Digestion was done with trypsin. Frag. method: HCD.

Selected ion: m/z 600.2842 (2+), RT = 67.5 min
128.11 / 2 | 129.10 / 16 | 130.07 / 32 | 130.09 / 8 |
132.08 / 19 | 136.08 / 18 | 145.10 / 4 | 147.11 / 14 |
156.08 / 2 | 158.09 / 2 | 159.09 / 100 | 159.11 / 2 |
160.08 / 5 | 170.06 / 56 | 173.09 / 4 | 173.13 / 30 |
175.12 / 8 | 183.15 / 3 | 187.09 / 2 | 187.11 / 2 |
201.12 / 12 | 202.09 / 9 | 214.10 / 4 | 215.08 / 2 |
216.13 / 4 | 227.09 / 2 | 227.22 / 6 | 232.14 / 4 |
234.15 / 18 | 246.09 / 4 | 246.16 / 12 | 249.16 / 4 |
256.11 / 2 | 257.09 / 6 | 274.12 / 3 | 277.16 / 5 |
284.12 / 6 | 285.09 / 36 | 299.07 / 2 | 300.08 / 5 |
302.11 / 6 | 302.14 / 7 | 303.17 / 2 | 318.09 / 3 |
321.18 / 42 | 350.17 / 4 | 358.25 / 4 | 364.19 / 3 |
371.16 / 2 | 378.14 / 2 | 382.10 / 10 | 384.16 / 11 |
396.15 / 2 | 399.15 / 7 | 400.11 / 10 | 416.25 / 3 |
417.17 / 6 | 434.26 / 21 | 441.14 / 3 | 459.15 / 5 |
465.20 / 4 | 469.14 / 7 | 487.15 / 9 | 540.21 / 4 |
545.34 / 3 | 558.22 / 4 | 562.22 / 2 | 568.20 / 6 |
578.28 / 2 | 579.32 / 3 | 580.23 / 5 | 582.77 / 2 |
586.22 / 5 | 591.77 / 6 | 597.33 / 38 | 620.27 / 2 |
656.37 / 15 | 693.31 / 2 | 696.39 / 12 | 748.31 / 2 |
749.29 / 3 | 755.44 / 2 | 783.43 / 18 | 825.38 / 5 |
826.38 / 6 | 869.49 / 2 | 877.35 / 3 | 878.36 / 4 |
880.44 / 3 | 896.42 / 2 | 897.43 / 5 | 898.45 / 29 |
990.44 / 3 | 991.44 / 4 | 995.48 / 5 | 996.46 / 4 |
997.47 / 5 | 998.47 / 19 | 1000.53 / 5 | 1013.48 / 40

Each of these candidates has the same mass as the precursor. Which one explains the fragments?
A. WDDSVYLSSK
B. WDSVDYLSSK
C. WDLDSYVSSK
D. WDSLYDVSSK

A, namely WDDSVYLSSK.

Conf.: firm
Peak labels:
ion	m/z
immonium W	159.09
y3	321.18
y9	1013.48
y5	597.33
internal LS-CO	173.13
y8	898.45
y4	434.26
y2	234.15
immonium Y	136.08
y7	783.43
y1-H2O	129.10
y1	147.11
internal LS	201.12
y6	696.39
y1-NH3	130.09
internal DSV	302.14
b2	302.11
internal DSV-H2O	284.12
prec-NH3²⁺	591.77
y9-H2O	995.48
internal DDS-H2O	300.08
internal YL	277.16
internal SVY	350.17
internal YL-CO	249.16
internal DSVY	465.20
y2-H2O	216.13
y9-NH3	996.46
internal DDS	318.09
y8-H2O	880.44
y4-H2O	416.25
a2	274.12
internal YLS	364.19
y5-H2O	579.32
y3-H2O	303.17
internal SV-CO	159.11
internal SV	187.11